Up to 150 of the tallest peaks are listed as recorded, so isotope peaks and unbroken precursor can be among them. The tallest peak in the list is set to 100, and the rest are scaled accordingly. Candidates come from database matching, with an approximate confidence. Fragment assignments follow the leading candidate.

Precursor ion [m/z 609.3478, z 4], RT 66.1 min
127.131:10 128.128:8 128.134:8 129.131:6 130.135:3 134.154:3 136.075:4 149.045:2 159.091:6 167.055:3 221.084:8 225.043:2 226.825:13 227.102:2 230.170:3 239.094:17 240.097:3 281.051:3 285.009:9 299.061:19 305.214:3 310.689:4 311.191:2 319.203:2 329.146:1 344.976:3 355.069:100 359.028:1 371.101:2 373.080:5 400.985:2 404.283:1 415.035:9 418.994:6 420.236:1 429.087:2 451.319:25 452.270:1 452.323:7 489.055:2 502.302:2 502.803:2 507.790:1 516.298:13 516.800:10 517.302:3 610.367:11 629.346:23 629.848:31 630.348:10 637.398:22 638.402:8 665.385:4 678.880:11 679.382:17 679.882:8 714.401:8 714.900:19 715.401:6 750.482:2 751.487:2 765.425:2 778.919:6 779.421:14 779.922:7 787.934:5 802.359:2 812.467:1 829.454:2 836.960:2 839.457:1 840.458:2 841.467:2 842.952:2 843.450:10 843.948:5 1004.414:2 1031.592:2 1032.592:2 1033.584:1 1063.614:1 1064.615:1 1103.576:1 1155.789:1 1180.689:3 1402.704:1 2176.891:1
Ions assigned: 451.319 y1, 637.398 y2, 319.203 y2 2+, 750.482 y3, 452.270 b5 2+, 1031.592 b6, 516.298 b6 2+, 629.346 b8 2+, 678.880 b9 2+, 714.401 b10 2+, 778.919 b11 2+, 842.952 b12 2+, 310.689 y2-NH3 2+, 507.790 b6-NH3 2+, 329.146 AEQ internal, 159.091 imm W, 305.214 whole tag, 127.131 tag reporter, 128.128 tag reporter, 128.134 tag reporter, 129.131 tag reporter, 130.135 tag reporter, 134.154 tag reporter, 311.191 y2-NH3 2+ isotope, 452.323 y1 isotope, 516.800 b6 2+ isotope, 517.302 b6 2+ 2nd isotope, 629.848 b8 2+ isotope, 630.348 b8 2+ 2nd isotope, 638.402 y2 isotope, 679.382 b9 2+ isotope, 679.882 b9 2+ 2nd isotope, 1032.592 b6 isotope
Shortlist: {"(tmtpro)-RLNSQQPEVAEQLWK(tmtpro)": "99%"}
Molecular formula: C96[13C]14H178N26[15N]4O31
Calculated monoisotopic mass: 2433.3625 Da
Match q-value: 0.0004
Measured neutral mass: 2433.362 Da
Stretches of unproven order: R1-Q5, P7-E8

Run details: The digesting enzyme was trypsin. The instrument used was Orbitrap Fusion Lumos.